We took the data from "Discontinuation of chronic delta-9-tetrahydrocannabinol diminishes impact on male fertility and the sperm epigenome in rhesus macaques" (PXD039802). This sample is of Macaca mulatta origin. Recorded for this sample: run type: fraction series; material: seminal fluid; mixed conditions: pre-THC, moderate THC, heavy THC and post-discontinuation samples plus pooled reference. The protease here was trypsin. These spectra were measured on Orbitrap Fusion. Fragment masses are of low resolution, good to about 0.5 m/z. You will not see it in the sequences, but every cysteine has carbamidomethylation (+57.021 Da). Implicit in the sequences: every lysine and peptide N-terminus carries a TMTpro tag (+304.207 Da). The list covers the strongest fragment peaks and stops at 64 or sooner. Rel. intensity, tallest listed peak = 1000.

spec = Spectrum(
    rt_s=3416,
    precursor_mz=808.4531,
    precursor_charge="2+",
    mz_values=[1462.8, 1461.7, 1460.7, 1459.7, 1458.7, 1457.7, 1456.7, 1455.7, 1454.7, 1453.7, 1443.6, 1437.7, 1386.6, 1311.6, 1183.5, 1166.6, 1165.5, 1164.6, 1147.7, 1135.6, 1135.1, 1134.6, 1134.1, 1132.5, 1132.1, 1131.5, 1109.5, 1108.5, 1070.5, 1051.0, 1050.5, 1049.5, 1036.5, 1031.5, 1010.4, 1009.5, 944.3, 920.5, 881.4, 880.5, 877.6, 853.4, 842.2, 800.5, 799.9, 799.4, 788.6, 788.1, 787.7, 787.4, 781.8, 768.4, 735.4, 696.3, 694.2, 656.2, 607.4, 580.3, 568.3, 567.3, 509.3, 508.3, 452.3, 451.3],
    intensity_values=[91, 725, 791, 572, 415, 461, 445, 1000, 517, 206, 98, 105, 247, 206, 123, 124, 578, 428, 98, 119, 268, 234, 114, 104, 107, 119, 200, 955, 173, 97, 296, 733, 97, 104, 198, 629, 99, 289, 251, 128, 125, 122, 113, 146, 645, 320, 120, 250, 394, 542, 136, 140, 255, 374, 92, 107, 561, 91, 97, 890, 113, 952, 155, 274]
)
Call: FDENAQVGK, very strong
Calculated mass: 1614.8863 Da | Cleavages seen: 7 of 8 | Observed mass: 1614.892 Da
Labelled peaks: 451.3 = y1 | 452.3 = b1 | 508.3 = y2 | 509.3 = y2 isotope | 567.3 = b2 | 568.3 = b2 isotope | 607.4 = y3 | 696.3 = b3 | 735.4 = y4 | 799.4 = precursor-H2O^2 | 853.4 = a5 | 881.4 = b5 | 920.5 = y6 | 1009.5 = b6 | 1010.4 = b6 isotope | 1031.5 = y7-H2O | 1049.5 = y7 | 1050.5 = y7 isotope | 1108.5 = b7 | 1109.5 = b7 isotope | 1164.6 = y8 | 1165.5 = b8 | 1166.6 = b8 isotope